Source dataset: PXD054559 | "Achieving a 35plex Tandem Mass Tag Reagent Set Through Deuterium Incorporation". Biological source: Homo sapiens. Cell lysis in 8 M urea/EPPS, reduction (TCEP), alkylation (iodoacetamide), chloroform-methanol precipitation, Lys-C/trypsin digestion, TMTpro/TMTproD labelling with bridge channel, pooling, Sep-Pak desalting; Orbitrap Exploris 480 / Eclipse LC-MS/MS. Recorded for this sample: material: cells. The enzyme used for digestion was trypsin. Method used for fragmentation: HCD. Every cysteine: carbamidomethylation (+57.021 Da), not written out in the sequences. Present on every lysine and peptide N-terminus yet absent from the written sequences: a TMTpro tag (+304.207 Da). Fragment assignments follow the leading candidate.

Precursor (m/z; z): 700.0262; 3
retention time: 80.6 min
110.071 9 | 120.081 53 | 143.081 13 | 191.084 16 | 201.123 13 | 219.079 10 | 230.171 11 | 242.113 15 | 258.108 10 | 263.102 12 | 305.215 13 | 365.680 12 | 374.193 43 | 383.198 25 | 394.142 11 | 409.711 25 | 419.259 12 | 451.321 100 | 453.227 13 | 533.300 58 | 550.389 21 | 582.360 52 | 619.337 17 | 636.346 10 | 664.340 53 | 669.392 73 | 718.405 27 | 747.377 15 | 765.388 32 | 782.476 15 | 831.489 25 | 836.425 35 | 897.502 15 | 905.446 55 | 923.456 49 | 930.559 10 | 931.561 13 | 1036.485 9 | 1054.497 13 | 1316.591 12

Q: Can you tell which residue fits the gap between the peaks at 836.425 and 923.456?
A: The spacing of 87.031 matches serine (S), whose residue mass is 87.032.

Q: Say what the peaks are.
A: 451.321 y1 +K | 582.360 y2 +M | 669.392 y3 +S | 782.476 y4 +L | 897.502 y5 +D | 419.259 b1 +N | 533.300 b2 +N | 664.340 b3 +M | 765.388 b4 +T | 836.425 b5 +A | 923.456 b6 +S | 1054.497 b7 +M | 1316.591 b9 +FD | 747.377 b4-H2O | 905.446 b6-H2O | 1036.485 b7-H2O | 636.346 a3 | 191.084 int SM-CO | 201.123 int LS | 219.079 int SM | 263.102 int FD | 394.142 int MFD | 120.081 imm F | 305.215 tag ion

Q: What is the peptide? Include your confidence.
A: NNMTASMFDLSMK [very strong, 99%]

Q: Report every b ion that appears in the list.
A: b1, b2, b3, b4, b5, b6, b7 and b9.

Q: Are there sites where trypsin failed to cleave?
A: No.

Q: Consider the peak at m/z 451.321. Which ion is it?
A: The peak at m/z 451.321 comes from y1, that is, the last residue (K), charge 1+.